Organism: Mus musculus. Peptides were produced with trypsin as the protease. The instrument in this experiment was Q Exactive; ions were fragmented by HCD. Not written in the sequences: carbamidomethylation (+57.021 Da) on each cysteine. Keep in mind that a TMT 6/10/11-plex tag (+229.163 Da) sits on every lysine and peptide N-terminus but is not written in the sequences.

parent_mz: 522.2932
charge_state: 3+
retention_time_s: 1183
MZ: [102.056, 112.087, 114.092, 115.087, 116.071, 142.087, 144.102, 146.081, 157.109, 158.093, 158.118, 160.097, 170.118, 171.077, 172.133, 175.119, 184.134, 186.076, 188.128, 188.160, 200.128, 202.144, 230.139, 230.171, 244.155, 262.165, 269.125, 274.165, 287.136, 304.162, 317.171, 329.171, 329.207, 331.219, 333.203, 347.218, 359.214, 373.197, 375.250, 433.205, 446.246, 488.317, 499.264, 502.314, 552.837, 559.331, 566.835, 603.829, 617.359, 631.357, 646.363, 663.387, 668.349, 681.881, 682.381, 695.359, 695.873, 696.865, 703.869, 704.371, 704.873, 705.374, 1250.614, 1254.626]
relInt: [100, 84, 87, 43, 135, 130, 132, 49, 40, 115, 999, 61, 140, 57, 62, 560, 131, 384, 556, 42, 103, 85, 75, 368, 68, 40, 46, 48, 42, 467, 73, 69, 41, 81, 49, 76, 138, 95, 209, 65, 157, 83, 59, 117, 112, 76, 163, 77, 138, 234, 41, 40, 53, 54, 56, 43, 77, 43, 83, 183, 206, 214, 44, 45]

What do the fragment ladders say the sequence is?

The neutral mass calculated from the precursor m/z 522.2932 and charge 3+ is 1563.858 Da.

y series read C-terminus first; origin at water plus a proton (19.018):
y1 175.119: +156.101 = R
y2 304.162: +129.043 = E
y3 433.205: +129.043 = E
Between the last y ion and the whole peptide (MH+): 1131.66 = a gap that this step does not resolve

b series read N-terminus first; origin at a proton (1.007):
b1 359.214: +358.207 = E with the terminal +229.16
b2 446.246: +87.032 = S
b3 559.331: +113.085 = L/I
b4 646.363: +87.032 = S

The complement of y 433.205 lies 486.30 from b 646.363: possibly E + K(+229.16) (order not shown)

These steps get as far as ESLS[486.30 Da]EER, leaving the gaps open. Read L as L or I.

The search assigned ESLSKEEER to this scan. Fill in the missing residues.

K(+229.16)E accounts for the 486.30 gap (calc. 486.300).
Total: 1563.851 Da calculated, 1563.858 Da from the precursor.

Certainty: confident
Fragment matches: 175.119 = y1, 304.162 = y2, 230.171 = tag ion, 631.357 = b7^2, 566.835 = b6^2, 446.246 = b2, 359.214 = b1, 502.314 = b5^2, 158.093 = y1-17, 102.056 = imm(E), 112.087 = imm(R-17), 331.219 = a1, 695.873 = b8^2, 603.829 = y8^2, 559.331 = b3, 433.205 = y3, 287.136 = y2-17, 646.363 = b4, 157.109 = y1-18